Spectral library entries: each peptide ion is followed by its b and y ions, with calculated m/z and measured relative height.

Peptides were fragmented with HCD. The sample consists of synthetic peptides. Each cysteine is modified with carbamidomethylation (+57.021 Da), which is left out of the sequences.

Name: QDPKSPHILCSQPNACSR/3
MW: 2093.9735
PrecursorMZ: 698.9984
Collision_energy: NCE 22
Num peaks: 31
175.119 20 y1
244.093 241 b2
341.146 15 b3
352.661 148 y6(2+)
395.696 78 b7(2+)
422.182 23 y3
452.238 136 b8(2+)
493.219 27 y4
508.780 161 b9(2+)
540.221 40 y9(2+)
588.795 150 b10(2+)
596.763 91 y10(2+)
607.262 30 y5
632.311 99 b11(2+)
653.306 71 y11(2+)
696.340 443 b12(2+)
704.314 999 y6
721.835 27 y12(2+)
770.361 55 y13(2+)
790.384 67 b7
813.877 76 y14(2+)
832.373 85 y7
837.407 19 b15(2+)
877.925 18 y15(2+)
917.422 31 b16(2+)
919.405 183 y8
926.451 580 y16(2+)
960.938 22 b17(2+)
1079.436 243 y9
1192.520 162 y10
1305.604 24 y11

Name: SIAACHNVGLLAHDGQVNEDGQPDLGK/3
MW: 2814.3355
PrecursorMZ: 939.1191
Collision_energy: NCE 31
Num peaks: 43
147.113 135 y1
201.123 308 b2
204.134 386 y2
272.160 383 b3
317.218 474 y3
343.198 116 b4
432.245 76 y4
529.298 999 y5
640.287 103 b6
672.846 71 b13(2+)
714.378 290 y7
730.359 154 b14(2+)
754.330 152 b7
758.870 120 b15(2+)
804.866 177 y15(2+)
822.899 264 b16(2+)
829.405 144 y8
840.385 72 y16(2+)
853.398 199 b8
872.433 293 b17(2+)
910.420 145 b9
929.455 110 b18(2+)
958.448 81 y9
981.979 89 y19(2+)
993.976 108 b19(2+)
1023.504 193 b10
1031.514 92 y20(2+)
1051.490 105 b20(2+)
1072.491 189 y10
1080.000 70 b21(2+)
1088.535 172 y21(2+)
1136.588 128 b11
1144.030 252 b22(2+)
1157.065 106 y22(2+)
1171.559 156 y11
1207.625 219 b12
1237.080 55 y23(2+)
1250.069 63 b24(2+)
1272.598 60 y24(2+)
1308.117 71 y25(2+)
1356.639 116 y13
1471.666 123 y14
1608.725 56 y15

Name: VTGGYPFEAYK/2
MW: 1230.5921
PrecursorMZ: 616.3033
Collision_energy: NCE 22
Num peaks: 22
147.113 34 y1
201.123 628 b2
310.176 44 y2
315.166 65 b4
377.692 32 y6(2+)
381.213 37 y3
459.224 19 y7(2+)
478.230 207 b5
487.735 3 y8(2+)
510.256 17 y4
516.245 37 y9(2+)
566.769 315 y10(2+)
575.282 9 b6
657.324 22 y5
754.377 757 y6
851.393 11 b8
917.440 85 y7
922.430 14 b9
974.462 96 y8
1031.483 999 y9
1085.494 16 b10
1132.531 181 y10

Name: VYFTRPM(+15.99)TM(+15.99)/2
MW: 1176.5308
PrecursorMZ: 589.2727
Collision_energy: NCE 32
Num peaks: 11
166.053 256 y1
263.139 356 b2
267.101 68 y2
511.189 127 y4
667.290 83 y5
667.356 52 b5
768.338 431 y6
911.444 36 b7
915.406 999 y7
1012.492 26 b8
1078.470 179 y8

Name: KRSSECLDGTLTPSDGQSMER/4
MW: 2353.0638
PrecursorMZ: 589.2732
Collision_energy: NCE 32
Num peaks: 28
175.119 246 y1
261.621 28 y4(2+)
304.162 108 y2
374.674 76 b6(2+)
431.216 104 b7(2+)
435.202 224 y3
450.222 124 b12(3+)
459.267 26 b4
488.729 173 b8(2+)
503.717 999 y9(2+)
517.240 104 b9(2+)
522.234 776 y4
567.764 647 b10(2+)
588.310 122 b5
624.306 519 b11(2+)
650.293 177 y5
674.830 516 b12(2+)
707.314 572 y6
723.356 24 b13(2+)
748.341 65 b6
822.341 430 y7
861.425 98 b7
909.373 463 y8
976.452 117 b8
1006.426 575 y9
1033.473 51 b9
1134.521 76 b10
1247.605 43 b11

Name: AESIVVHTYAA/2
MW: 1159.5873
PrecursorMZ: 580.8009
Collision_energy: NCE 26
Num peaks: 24
161.092 356 y2
201.087 921 b2
288.119 377 b3
324.155 18 y3
380.703 9 y7(2+)
401.203 94 b4
419.227 25 b8(2+)
425.203 26 y4
437.245 72 y8(2+)
480.761 27 y9(2+)
500.271 55 b5
500.759 44 b9(2+)
545.282 22 y10(2+)
562.262 323 y5
599.340 13 b6
661.330 355 y6
736.399 52 b7
760.399 702 y7
837.446 109 b8
873.483 229 y8
960.515 999 y9
1000.510 212 b9
1071.547 127 b10
1089.557 31 y10

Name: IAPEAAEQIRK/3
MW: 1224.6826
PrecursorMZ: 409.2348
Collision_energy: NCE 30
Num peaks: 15
147.113 381 y1
185.128 286 b2
303.214 46 y2
337.203 46 y5(2+)
372.722 109 y6(2+)
408.240 307 y7(2+)
416.298 90 y3
472.762 234 y8(2+)
521.288 999 y9(2+)
544.357 113 y4
556.807 181 y10(2+)
673.399 171 y5
744.436 205 y6
815.473 489 y7
944.516 301 y8